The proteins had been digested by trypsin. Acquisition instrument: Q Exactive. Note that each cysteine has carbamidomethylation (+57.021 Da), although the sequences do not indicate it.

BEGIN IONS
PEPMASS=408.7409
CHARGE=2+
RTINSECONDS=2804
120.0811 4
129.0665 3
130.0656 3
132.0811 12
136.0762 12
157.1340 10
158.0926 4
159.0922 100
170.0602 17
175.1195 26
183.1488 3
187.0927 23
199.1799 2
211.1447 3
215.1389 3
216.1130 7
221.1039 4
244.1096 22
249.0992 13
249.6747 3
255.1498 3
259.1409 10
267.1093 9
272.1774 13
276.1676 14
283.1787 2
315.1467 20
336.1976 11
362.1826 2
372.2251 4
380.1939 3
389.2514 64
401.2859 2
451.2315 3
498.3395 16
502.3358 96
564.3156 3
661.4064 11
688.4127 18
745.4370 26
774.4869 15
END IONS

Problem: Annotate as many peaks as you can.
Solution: 129.0665 b2; 158.0926 y1-NH3; 159.0922 immonium W; 175.1195 y1; 215.1389 internal LT; 216.1130 internal GW-CO; 244.1096 internal GW; 259.1409 y2-NH3; 276.1676 y2; 315.1467 b3; 336.1976 y5-NH3++; 372.2251 y3-NH3; 389.2514 y3; 502.3358 y4; 688.4127 y5; 745.4370 y6

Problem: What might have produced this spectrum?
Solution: AGWILTR
Chance of being right: 99%
Likely interfering peptide: AIEHIYPLIR (3+), giving 401.2859 y3; 451.2315 b4; 498.3395 y4; 564.3156 b5; 661.4064 y5; 774.4869 y6